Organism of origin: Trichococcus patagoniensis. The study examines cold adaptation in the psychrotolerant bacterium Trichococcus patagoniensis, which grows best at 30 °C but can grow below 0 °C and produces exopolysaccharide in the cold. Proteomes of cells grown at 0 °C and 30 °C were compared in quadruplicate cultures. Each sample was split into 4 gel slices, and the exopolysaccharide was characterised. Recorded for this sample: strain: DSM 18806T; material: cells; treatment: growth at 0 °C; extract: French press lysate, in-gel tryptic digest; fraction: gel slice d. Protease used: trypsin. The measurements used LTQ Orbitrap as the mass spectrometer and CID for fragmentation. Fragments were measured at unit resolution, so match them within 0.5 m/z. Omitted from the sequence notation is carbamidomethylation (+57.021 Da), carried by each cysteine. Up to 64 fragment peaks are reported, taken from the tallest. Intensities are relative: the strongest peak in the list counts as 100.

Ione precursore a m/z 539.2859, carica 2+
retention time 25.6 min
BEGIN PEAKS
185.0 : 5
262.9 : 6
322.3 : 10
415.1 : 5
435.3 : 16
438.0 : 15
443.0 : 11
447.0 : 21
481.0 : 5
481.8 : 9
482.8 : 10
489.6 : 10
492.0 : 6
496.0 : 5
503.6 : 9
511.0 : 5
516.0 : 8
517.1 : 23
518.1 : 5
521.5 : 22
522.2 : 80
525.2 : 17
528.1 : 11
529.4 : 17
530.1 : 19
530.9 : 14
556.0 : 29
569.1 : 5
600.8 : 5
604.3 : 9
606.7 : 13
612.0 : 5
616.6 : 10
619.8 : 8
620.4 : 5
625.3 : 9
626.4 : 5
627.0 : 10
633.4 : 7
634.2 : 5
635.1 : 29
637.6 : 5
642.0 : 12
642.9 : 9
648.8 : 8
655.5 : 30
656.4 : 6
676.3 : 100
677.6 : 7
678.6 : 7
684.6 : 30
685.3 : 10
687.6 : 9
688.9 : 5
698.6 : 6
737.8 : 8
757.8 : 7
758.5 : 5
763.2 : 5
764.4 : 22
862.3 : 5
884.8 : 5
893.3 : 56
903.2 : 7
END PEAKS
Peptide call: AIEELSLM(ox)R
Confidence: high, 99%
Error: +3.4 ppm; Share of listed intensity explained: 36%; Bonds covered: 7 of 8; Neutral mass: 1076.557 Da; Order taken from the database: L7-M8
Fragment matches:
m/z 435.3: y(3)
m/z 522.2: y(4)
m/z 635.1: y(5)
m/z 764.4: y(6)
m/z 893.3: y(7)
m/z 447.0: y(7)²⁺
m/z 503.6: y(8)²⁺
m/z 185.0: b(2)
m/z 443.0: b(4)
m/z 556.0: b(5)
m/z 903.2: b(8)
m/z 625.3: b(6)-H2O
m/z 415.1: a(4)
m/z 530.1: precursor-H2O²⁺
m/z 626.4: b(6)-H2O isotope